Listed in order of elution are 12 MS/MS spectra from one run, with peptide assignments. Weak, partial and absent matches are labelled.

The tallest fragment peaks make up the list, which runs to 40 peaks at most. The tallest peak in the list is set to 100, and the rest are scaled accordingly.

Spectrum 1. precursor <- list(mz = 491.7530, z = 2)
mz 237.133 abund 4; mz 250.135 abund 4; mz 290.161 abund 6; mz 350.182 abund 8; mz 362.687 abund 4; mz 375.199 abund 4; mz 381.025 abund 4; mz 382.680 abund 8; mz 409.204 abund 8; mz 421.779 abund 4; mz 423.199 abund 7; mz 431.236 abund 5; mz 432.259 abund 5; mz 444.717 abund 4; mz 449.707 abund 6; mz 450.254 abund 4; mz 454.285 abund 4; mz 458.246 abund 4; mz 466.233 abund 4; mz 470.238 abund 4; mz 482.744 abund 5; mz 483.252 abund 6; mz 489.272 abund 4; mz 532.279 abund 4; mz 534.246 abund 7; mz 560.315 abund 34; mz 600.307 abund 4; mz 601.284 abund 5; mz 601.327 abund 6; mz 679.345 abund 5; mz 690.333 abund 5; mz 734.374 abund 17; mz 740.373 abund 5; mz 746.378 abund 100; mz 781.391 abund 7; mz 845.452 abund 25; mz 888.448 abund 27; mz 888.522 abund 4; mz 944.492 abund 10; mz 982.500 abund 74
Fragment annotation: 746.378 -> y(8), 982.500 -> precursor, 560.315 -> y(6), 845.452 -> y(9), 423.199 -> b(4), 483.252 -> precursor-NH3²⁺, 290.161 -> b(3)-H2O, 432.259 -> y(4), 482.744 -> precursor-H2O²⁺, 237.133 -> b(2), 489.272 -> y(5)
What it could be:
* HVADAGSGLR 99%
Intensity explained: 59% | Species: Caulobacter vibrioides | Neutral mass: 981.491 Da | Termini: one end was not made by the enzyme | Stretches of unproven order: A3-D4, S7-R10

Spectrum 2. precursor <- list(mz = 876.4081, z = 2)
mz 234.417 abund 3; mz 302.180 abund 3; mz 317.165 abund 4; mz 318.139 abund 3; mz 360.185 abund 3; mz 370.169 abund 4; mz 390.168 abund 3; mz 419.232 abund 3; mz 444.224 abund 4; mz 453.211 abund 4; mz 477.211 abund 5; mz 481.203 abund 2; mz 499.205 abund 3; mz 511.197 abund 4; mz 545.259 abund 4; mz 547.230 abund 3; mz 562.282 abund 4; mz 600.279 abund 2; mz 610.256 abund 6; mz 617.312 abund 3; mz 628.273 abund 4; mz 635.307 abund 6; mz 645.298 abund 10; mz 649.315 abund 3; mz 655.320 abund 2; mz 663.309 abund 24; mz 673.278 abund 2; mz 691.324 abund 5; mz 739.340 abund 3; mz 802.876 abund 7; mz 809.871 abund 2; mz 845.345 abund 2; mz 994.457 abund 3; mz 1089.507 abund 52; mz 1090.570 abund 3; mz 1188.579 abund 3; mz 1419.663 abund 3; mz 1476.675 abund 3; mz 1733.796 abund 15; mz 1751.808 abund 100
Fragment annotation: 1751.808 -> precursor, 1089.507 -> y(11), 663.309 -> b(7), 645.298 -> b(7)-H2O, 802.876 -> y(17)²⁺, 477.211 -> b(5), 691.324 -> y(7), 453.211 -> y(9)²⁺, 545.259 -> y(11)²⁺, 562.282 -> y(6), 1476.675 -> y(16), 1419.663 -> y(15), 1188.579 -> y(12)
What it could be:
* FQGGSSVPSDVEGSGDVK 99%
Intensity explained: 69% | Species: Caulobacter vibrioides | Neutral mass: 1750.802 Da | Termini: one end was not made by the enzyme | Stretches of unproven order: G4-S5, P8-S9, D10-V11, G13-K18

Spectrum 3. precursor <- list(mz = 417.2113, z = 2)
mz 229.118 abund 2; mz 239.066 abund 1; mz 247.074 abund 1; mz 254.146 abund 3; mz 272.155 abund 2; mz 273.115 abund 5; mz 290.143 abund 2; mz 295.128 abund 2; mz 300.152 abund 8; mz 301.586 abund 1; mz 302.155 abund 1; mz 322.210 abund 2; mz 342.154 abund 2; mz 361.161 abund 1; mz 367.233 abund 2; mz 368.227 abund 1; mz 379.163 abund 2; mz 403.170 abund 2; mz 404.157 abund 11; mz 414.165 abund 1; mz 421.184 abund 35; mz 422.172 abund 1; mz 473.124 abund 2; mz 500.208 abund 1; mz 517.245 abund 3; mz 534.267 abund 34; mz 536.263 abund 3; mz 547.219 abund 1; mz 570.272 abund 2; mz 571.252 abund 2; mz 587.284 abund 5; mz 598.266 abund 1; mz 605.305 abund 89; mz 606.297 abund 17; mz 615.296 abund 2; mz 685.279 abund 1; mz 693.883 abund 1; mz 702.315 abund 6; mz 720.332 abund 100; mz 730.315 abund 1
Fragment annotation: 720.332 -> y(6), 605.305 -> y(5), 421.184 -> y(3), 534.267 -> y(4), 404.157 -> y(3)-NH3, 300.152 -> b(3), 702.315 -> y(6)-H2O, 273.115 -> y(2)-NH3, 517.245 -> y(4)-NH3, 290.143 -> y(2), 272.155 -> a(3), 229.118 -> b(2), 403.170 -> y(3)-H2O, 247.074 -> internal MD
What it could be:
* LDALMDR 99%
Intensity explained: 83% | Species: Caulobacter vibrioides | Neutral mass: 832.408 Da | Termini: one end was not made by the enzyme | Stretches of unproven order: D6-R7

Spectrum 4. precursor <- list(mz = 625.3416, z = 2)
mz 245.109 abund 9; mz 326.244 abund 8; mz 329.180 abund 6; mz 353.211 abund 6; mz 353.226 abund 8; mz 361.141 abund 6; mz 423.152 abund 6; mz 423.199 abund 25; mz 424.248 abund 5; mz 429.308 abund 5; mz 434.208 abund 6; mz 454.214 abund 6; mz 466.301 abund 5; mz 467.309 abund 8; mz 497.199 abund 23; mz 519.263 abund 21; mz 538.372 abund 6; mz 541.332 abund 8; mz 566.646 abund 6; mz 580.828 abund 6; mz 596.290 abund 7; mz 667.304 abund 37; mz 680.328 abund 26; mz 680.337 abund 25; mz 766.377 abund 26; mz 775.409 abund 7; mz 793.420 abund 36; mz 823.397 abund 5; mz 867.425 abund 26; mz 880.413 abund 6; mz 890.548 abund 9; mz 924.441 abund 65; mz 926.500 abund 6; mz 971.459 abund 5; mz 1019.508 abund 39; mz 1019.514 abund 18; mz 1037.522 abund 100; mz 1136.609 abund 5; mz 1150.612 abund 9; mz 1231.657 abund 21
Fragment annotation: 1037.522 -> y(10), 924.441 -> y(9), 667.304 -> y(6), 766.377 -> y(7), 867.425 -> y(8), 423.199 -> internal AVHD, 497.199 -> y(4), 519.263 -> y(10)²⁺, 1019.514 -> y(10)-H2O, 1150.612 -> y(11), 245.109 -> y(2), 890.548 -> b(9), 326.244 -> b(3), 329.180 -> internal GTVA, 434.208 -> y(8)²⁺, 466.301 -> b(5)-H2O
What it could be:
* VILGTVAVHDPE 99%
Intensity explained: 60% | Species: Caulobacter vibrioides | Neutral mass: 1248.669 Da | Termini: one end was not made by the enzyme | Stretches of unproven order: A7-V8, P11-E12

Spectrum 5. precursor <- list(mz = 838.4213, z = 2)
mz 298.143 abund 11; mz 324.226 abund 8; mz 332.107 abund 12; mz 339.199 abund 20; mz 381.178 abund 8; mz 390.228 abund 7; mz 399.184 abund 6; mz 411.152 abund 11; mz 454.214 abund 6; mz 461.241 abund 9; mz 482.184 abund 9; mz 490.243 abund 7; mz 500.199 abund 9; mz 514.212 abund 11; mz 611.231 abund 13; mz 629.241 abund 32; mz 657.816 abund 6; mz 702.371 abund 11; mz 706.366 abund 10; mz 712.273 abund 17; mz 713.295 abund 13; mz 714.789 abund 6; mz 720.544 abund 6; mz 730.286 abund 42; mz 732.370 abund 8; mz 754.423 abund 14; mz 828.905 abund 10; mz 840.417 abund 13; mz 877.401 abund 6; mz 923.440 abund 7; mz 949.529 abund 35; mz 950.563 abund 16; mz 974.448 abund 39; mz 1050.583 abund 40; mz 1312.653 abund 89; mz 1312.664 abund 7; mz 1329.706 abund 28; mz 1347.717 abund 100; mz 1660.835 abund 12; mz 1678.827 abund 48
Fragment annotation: 1312.653 -> y(12), 974.448 -> y(9), 702.371 -> b(6), 461.241 -> b(4), 324.226 -> internal LPI, 877.401 -> y(8)
What it could be:
* SYLPIQPGDTVDSQR 60%
Neutral mass: 1674.828 Da

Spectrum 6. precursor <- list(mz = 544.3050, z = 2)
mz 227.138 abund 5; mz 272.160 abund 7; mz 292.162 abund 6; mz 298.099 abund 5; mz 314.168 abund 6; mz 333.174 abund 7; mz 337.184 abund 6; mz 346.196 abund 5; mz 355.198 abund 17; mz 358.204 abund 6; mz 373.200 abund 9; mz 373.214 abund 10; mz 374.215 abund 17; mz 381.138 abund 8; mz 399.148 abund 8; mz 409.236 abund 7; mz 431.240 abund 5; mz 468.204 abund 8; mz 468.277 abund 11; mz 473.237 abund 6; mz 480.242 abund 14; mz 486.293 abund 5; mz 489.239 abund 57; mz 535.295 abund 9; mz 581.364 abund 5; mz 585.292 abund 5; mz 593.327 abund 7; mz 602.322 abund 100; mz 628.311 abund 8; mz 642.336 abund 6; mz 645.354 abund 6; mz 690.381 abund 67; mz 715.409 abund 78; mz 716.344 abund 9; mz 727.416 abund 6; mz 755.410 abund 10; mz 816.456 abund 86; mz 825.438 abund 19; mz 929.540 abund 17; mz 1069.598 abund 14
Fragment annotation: 602.322 -> y(5), 816.456 -> y(7), 715.409 -> y(6), 489.239 -> y(4), 355.198 -> b(4)-H2O, 929.540 -> y(8), 374.215 -> y(3), 468.277 -> b(5)-H2O, 373.214 -> b(4), 535.295 -> precursor-H2O²⁺, 272.160 -> b(3), 358.204 -> y(6)²⁺, 486.293 -> b(5), 585.292 -> y(5)-NH3, 581.364 -> b(6)-H2O
What it could be:
* SALTLLDAQR 99%
Intensity explained: 62% | Species: Caulobacter vibrioides | Neutral mass: 1086.595 Da | Termini: one end was not made by the enzyme | Stretches of unproven order: S1-A2, A8-R10

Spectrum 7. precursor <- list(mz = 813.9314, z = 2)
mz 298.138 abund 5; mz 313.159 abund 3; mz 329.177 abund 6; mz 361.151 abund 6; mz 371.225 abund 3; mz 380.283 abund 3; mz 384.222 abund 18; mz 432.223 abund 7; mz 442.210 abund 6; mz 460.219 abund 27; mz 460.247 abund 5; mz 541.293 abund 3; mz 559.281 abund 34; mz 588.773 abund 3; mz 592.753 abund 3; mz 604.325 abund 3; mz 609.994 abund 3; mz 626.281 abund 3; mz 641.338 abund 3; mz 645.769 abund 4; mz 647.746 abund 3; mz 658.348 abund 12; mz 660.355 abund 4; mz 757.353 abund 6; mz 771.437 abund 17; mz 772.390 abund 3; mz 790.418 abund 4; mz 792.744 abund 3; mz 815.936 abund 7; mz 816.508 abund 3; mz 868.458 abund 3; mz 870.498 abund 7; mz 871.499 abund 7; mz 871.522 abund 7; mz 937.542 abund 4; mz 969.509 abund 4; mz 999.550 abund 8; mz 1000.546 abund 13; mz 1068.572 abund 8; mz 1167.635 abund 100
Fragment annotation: 1167.635 -> y(11), 559.281 -> y(5), 460.219 -> b(5), 771.437 -> y(7), 658.348 -> y(6), 1068.572 -> b(11), 999.550 -> y(9), 871.499 -> y(8)+i, 432.223 -> a(5), 870.498 -> y(8), 442.210 -> b(5)-H2O, 757.353 -> b(8), 361.151 -> internal TAGM, 329.177 -> b(4), 298.138 -> internal PAQ(deam), 969.509 -> b(10)
What it could be:
* VTAGMPAQ(deam)VIVPTGER 90%
Intensity explained: 70% | Species: Caulobacter vibrioides | Neutral mass: 1625.848 Da | Stretches of unproven order: V1-G4, P6-A7, P12-R16

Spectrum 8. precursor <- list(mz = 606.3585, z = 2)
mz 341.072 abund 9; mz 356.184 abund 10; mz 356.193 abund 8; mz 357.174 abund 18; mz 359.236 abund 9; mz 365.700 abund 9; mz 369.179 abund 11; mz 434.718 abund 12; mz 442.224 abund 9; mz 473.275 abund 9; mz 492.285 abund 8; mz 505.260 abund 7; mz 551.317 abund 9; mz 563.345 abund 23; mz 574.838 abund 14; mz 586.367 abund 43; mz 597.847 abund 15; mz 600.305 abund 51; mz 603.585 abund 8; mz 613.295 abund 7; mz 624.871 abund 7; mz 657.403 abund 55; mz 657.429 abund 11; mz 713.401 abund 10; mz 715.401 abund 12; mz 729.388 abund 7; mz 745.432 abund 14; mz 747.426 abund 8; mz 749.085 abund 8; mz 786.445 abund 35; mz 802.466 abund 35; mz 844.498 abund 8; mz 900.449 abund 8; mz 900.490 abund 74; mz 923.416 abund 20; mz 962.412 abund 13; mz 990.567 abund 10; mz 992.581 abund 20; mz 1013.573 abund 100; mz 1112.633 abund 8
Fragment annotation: 1013.573 -> y(9), 900.490 -> y(8), 657.403 -> y(6), 586.367 -> y(5), 786.445 -> y(7), 357.174 -> internal INQ(deam), 597.847 -> precursor-NH3²⁺, 473.275 -> y(4), 359.236 -> y(3), 1112.633 -> y(10)
What it could be:
* VVINQ(deam)AINALR 98%
Intensity explained: 49% | Species: Caulobacter vibrioides | Neutral mass: 1210.702 Da | Stretches of unproven order: A9-R11

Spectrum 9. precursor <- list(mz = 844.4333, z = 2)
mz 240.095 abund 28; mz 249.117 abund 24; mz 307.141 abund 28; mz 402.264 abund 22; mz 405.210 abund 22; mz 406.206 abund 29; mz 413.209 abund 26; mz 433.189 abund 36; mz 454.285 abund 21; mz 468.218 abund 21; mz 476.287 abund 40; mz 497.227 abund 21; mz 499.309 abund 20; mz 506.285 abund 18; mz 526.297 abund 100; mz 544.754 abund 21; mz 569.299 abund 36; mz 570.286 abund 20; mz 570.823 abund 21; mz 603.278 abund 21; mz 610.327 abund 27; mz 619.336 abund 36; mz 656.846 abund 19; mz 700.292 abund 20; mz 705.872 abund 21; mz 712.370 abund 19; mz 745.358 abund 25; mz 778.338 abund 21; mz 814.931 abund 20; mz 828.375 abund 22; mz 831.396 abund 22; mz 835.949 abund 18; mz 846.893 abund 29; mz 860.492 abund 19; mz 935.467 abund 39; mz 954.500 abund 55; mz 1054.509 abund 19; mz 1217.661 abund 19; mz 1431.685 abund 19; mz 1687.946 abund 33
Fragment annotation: 526.297 -> b(5), 954.500 -> b(10), 433.189 -> y(4), 413.209 -> b(4)
What it could be:
* INANIGNSAVLSTVADE 60%
Neutral mass: 1686.852 Da

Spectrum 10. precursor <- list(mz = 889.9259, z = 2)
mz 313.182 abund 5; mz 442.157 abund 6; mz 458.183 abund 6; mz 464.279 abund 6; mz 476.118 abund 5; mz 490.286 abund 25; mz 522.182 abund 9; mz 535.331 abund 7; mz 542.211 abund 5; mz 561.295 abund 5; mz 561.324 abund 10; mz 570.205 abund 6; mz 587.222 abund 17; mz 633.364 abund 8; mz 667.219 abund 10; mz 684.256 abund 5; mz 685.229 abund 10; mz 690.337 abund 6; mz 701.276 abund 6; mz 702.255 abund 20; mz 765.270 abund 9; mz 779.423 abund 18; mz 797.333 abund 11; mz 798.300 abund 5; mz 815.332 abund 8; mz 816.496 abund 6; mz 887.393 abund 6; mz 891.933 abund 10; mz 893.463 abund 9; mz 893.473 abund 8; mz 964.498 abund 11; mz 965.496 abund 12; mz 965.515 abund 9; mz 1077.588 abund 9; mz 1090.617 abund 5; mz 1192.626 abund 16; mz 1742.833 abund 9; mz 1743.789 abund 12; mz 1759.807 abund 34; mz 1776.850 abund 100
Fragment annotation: 490.286 -> y(4), 702.255 -> b(6), 779.423 -> y(7), 587.222 -> b(5), 1192.626 -> y(11), 965.496 -> y(9)+i, 797.333 -> b(7)-H2O, 964.498 -> y(9), 561.324 -> y(5), 685.229 -> b(6)-NH3, 1077.588 -> y(10), 815.332 -> b(7), 893.473 -> y(8), 570.205 -> b(5)-NH3, 458.183 -> b(4), 684.256 -> b(6)-H2O, 798.300 -> b(7)-NH3
What it could be:
* LDDNQ(deam)DLANFAATLEK 90%
* LDDN(deam)QDLANFAATLEK 5%
Same sequence; the site is what is uncertain.
Intensity explained: 41% | Species: Caulobacter vibrioides | Neutral mass: 1777.837 Da | Stretches of unproven order: L1-N4, F10-A11, T13-K16

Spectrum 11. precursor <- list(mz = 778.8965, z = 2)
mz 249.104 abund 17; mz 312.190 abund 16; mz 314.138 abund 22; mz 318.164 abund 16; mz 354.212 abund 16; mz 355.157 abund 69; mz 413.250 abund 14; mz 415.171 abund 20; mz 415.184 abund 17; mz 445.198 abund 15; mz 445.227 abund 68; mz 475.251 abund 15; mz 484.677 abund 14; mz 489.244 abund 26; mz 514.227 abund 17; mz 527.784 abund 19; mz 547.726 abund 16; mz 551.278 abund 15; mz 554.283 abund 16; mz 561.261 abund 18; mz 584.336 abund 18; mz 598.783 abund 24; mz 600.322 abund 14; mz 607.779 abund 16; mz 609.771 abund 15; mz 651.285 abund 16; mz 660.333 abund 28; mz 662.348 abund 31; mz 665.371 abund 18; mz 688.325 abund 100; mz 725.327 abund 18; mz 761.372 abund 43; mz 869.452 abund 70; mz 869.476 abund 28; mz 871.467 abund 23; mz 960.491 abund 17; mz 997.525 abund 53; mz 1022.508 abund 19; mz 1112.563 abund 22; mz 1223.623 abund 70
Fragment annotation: 688.325 -> b(6), 1223.623 -> y(11), 869.452 -> y(8), 355.157 -> internal PQE, 445.227 -> y(4), 997.525 -> b(9), 660.333 -> a(6), 1112.563 -> b(10), 312.190 -> internal PTL, 551.278 -> internal PQEPV
What it could be:
* GYLPQEPVLDPTLD 65%
Neutral mass: 1555.778 Da

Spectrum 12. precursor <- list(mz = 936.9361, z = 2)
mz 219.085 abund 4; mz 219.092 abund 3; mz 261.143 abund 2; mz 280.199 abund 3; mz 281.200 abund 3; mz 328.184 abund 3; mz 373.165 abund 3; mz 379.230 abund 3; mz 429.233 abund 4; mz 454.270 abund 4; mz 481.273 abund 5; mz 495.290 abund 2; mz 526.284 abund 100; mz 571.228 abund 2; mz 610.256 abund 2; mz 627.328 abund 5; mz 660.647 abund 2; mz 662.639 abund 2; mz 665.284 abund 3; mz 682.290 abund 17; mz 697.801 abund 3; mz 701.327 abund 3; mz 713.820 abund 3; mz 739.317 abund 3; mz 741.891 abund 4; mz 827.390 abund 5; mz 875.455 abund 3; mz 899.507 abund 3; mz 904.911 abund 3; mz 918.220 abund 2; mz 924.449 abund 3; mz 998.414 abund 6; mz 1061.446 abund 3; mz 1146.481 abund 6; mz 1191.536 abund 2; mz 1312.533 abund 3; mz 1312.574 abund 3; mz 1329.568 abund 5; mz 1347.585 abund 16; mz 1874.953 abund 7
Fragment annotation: 526.284 -> y(5), 682.290 -> b(6), 1347.585 -> b(12), 998.414 -> b(9), 1329.568 -> b(12)-H2O, 627.328 -> y(6), 429.233 -> y(4), 665.284 -> b(6)-NH3, 713.820 -> b(13)-H2O²⁺, 379.230 -> internal PPLA, 739.317 -> b(7), 875.455 -> y(8)
What it could be:
* HDMNAIGC(cam)VFTTPPLAE 90%
Intensity explained: 65% | Species: Caulobacter vibrioides | Neutral mass: 1871.858 Da | Termini: one end was not made by the enzyme | Stretches of unproven order: H1-I6, C8-V9, F10-T11, P14-E17

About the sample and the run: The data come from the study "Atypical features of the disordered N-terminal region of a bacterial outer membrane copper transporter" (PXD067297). Sample species: Caulobacter vibrioides NA1000. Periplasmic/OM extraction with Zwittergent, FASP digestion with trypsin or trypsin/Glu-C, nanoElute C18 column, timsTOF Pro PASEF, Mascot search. Protease: trypsin. Measured on timsTOF Pro.